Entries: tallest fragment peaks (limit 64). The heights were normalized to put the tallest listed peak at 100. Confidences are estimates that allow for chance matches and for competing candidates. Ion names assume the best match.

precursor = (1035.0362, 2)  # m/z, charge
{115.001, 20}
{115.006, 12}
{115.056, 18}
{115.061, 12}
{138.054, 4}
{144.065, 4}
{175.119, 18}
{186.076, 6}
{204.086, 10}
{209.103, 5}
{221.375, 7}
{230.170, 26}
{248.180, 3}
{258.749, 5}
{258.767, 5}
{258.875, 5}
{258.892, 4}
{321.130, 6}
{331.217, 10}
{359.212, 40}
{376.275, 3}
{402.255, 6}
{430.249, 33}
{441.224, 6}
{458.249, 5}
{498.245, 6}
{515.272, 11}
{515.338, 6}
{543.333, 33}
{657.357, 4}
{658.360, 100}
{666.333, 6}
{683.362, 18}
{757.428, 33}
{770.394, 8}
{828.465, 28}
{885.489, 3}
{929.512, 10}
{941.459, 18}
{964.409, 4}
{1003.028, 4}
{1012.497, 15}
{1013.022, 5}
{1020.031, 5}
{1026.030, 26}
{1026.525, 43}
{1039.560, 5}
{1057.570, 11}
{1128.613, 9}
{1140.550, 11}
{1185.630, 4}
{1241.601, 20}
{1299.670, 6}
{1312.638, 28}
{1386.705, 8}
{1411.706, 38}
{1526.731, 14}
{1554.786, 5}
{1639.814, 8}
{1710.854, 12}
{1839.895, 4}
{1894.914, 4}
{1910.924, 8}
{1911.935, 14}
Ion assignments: 175.119 -> y(1), 458.249 -> y(3), 515.272 -> y(4), 683.362 -> y(6), 770.394 -> y(7), 941.459 -> y(9), 1012.497 -> y(10), 1140.550 -> y(11), 1241.601 -> y(12), 1312.638 -> y(13), 1411.706 -> y(14), 1526.731 -> y(15), 1639.814 -> y(16), 1710.854 -> y(17), 359.212 -> b(1), 430.249 -> b(2), 543.333 -> b(3), 658.360 -> b(4), 757.428 -> b(5), 828.465 -> b(6), 929.512 -> b(7), 1057.570 -> b(8), 1128.613 -> b(9), 1185.630 -> b(10), 1299.670 -> b(11), 1386.705 -> b(12), 1554.786 -> b(14), 441.224 -> y(3)-NH3, 498.245 -> y(4)-NH3, 666.333 -> y(6)-NH3, 1039.560 -> b(8)-H2O, 331.217 -> a(1), 402.255 -> a(2), 515.338 -> a(3), 1026.030 -> prec-H2O(2+), 1026.525 -> prec-NH3(2+), 230.170 -> intact tag
Interpretation: [+229.1629]-EALDVATQAGNSPAGPWR (confidence 99%)
PTMs: a TMT 6/10/11-plex tag on the N-terminus; Calculated monoisotopic mass: 2068.0541 Da; Error: +1.8 ppm; Intensity explained: 79%; Bond coverage: 15 of 17; Protein match: DUF1566 domain-containing protein (E8L03_07880, A0ABX6NE36); Position in protein: 249-266; Measured neutral mass: 2068.058 Da

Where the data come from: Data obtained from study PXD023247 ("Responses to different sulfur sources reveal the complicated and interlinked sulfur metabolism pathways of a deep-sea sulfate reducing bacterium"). The sample comes from Oceanidesulfovibrio marinus. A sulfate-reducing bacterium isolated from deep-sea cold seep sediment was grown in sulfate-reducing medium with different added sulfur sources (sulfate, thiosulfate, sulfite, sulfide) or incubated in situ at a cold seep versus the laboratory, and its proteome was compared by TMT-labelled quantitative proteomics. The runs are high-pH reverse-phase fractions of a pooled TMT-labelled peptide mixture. Sample details: run type: fraction series; strain: CS1; material: cells. For digestion, trypsin was used. Run on Q Exactive Plus, fragmented with HCD.